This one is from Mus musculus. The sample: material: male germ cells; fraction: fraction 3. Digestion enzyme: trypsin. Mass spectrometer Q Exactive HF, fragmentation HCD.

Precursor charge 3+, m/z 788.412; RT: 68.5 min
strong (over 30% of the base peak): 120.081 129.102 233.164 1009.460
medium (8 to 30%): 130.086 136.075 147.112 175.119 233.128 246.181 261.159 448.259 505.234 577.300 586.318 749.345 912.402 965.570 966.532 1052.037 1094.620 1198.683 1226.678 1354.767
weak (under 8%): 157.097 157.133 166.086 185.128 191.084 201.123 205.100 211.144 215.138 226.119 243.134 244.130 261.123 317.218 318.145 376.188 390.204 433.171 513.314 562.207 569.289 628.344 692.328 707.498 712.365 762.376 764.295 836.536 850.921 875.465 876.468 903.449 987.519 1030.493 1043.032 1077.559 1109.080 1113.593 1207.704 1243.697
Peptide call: FLEEEVRPLLKPYGN[+0.9840]EMAVK - 0.99
Chemical formula: C108H171N25O32S
Monoisotopic mass: 2362.2243 Da
Share of listed intensity explained: 75%
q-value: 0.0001
Organism: Mus musculus
Precursor neutral mass: 2362.214 Da
Identified fragments: 120.081 -> F immonium; 129.102 -> y1-H2O; 130.086 -> y1-NH3; 136.075 -> Y immonium; 147.112 -> y1; 211.144 -> int(PL); 215.138 -> int(LE-CO); 233.128 -> int(PY-CO); 233.164 -> a2; 243.134 -> int(LE); 246.181 -> y2; 261.123 -> int(PY); 261.159 -> b2; 317.218 -> y3; 318.145 -> int(PYG); 390.204 -> b3; 433.171 -> int(PYGN[+0.9840]); 448.259 -> y4; 505.234 -> y9 2+; 569.289 -> y10 2+; 577.300 -> y5; 692.328 -> y6; 749.345 -> y7; 875.465 -> a7; 903.449 -> b7; 912.402 -> y8; 987.519 -> y17 2+; 1009.460 -> y9; 1043.032 -> y18-H2O 2+; 1052.037 -> y18 2+; 1109.080 -> b19 2+; 1113.593 -> b9; 1198.683 -> a10; 1226.678 -> b10; 1354.767 -> b11